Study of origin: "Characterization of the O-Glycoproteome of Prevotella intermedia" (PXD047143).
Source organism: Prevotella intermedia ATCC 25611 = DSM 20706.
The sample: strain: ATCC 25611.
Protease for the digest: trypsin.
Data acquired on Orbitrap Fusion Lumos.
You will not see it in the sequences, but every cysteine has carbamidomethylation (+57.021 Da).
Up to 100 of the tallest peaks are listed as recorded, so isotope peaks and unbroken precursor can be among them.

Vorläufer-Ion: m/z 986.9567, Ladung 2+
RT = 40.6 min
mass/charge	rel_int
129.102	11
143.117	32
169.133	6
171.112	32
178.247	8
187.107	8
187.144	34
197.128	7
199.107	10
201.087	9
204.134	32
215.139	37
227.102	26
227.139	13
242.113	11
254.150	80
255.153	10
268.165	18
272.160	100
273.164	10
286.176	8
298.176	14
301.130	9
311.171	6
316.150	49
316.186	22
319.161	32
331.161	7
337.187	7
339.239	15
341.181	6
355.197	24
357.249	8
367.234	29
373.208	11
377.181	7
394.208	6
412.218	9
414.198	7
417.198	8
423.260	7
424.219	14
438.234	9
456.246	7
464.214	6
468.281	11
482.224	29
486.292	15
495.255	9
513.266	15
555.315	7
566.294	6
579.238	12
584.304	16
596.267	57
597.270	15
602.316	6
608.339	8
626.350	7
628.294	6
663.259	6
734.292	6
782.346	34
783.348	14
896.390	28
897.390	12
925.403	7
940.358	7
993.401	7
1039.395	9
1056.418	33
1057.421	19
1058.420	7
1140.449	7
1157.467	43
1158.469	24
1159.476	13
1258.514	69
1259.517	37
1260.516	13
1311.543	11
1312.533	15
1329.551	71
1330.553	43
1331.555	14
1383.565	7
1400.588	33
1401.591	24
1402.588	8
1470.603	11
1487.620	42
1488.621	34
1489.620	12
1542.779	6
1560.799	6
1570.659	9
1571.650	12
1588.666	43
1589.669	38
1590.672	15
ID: GITITSAATTCNWNYDGK
Probability correct: 0.99
PTMs: only the fixed ones | Monoisotopic mass: 1971.8996 Da | Explained intensity: 78% | Cleavages seen: 15 of 17 | Precursor neutral mass: 1971.899 Da | Residues the ladder does not order: G1-I2, G17-K18
Matched peaks: 129.102 = y1-H2O; 143.117 = a2; 171.112 = b2; 187.107 = y2-NH3; 187.144 = internal-IT-CO; 197.128 = internal-IT-H2O; 204.134 = y2; 215.139 = internal-IT; 254.150 = b3-H2O; 255.153 = b3-H2O 13C; 272.160 = b3; 273.164 = b3 13C; 298.176 = internal-TIT-H2O; 301.130 = internal-NW; 316.186 = internal-TIT; 319.161 = y3; 331.161 = internal-TSAA; 367.234 = b4-H2O; 373.208 = internal-ITSA; 464.214 = y4-H2O; 468.281 = b5-H2O; 482.224 = y4; 486.292 = b5; 555.315 = b6-H2O; 579.238 = y9++; 596.267 = y5; 597.270 = y5 13C; 626.350 = b7-H2O; 782.346 = y6; 783.348 = y6 13C; 896.390 = y7; 897.390 = y7 13C; 1039.395 = y8-NH3; 1056.418 = y8; 1057.421 = y8 13C; 1058.420 = y8 13C2; 1140.449 = y9-NH3; 1157.467 = y9; 1158.469 = y9 13C; 1159.476 = y9 13C2; 1258.514 = y10; 1259.517 = y10 13C; 1260.516 = y10 13C2; 1311.543 = y11-H2O; 1312.533 = y11-NH3; 1329.551 = y11; 1330.553 = y11 13C; 1331.555 = y11 13C2; 1383.565 = y12-NH3; 1400.588 = y12; 1401.591 = y12 13C; 1402.588 = y12 13C2; 1470.603 = y13-NH3; 1487.620 = y13; 1488.621 = y13 13C; 1489.620 = y13 13C2; 1570.659 = y14-H2O; 1571.650 = y14-NH3; 1588.666 = y14; 1589.669 = y14 13C; 1590.672 = y14 13C2